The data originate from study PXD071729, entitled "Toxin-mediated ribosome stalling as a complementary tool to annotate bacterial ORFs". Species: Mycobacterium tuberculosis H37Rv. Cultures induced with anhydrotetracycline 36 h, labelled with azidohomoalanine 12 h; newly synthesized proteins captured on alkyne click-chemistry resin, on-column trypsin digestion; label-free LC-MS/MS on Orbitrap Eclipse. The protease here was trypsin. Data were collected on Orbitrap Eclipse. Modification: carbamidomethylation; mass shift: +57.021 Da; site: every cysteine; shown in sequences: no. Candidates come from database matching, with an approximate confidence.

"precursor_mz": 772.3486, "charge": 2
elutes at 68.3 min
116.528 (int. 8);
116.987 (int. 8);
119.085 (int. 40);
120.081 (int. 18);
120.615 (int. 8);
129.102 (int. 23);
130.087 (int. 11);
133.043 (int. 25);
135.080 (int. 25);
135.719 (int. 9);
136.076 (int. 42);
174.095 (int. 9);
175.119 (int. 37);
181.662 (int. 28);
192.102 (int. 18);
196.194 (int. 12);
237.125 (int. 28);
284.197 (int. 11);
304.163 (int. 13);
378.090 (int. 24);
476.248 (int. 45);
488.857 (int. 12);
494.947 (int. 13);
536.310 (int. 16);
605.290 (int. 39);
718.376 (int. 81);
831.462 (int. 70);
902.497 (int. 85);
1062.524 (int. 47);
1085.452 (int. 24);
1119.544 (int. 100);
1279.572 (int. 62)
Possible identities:
1. YTCGCAILETAER [confident, 99%]
Mods: only the fixed ones
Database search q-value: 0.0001
Stretches of unproven order: Y1-T2, T10-A11
Explained peaks:
- y(10), 1119.544
- y(8), 902.497
- y(6), 718.376
- y(7), 831.462
- y(11), 1279.572
- y(9), 1062.524
- y(4), 476.248
- Y immonium, 136.076
- y(5), 605.290
- y(1), 175.119
- a(2), 237.125
- C(cam) immonium, 133.043
- int. CGC, 378.090
- y(2), 304.163